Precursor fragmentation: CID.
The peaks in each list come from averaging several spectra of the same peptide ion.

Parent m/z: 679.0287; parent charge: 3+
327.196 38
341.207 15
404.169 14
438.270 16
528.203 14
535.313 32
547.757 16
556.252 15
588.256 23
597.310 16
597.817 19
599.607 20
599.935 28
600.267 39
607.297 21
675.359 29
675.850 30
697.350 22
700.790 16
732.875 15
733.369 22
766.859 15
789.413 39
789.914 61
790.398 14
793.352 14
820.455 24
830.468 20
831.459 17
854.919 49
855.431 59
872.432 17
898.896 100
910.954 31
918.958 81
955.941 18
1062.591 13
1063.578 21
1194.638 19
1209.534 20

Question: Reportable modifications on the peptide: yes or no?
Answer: No, there is none to report.

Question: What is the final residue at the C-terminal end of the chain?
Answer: It is lysine (K).

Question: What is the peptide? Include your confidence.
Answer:
1. VVQMLDGVMELERPPPPK: 99%

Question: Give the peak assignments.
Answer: 327.196 [b3]; 341.207 [y3]; 438.270 [y4]; 535.313 [y5]; 597.310 [y10^2]; 597.817 [y10^2 isotope]; 675.359 [y12^2]; 675.850 [y12^2 isotope]; 732.875 [y13^2]; 733.369 [y13^2 isotope]; 789.413 [y14^2]; 789.914 [y14^2 isotope]; 790.398 [b14-H2O^2]; 820.455 [y7]; 854.919 [y15^2]; 855.431 [y15^2 isotope]; 918.958 [y16^2]; 1062.591 [y9]

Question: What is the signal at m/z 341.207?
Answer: Identity of m/z 341.207: y3 - the last 3 residues (PPK), charge 1+.

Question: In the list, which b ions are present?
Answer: b3.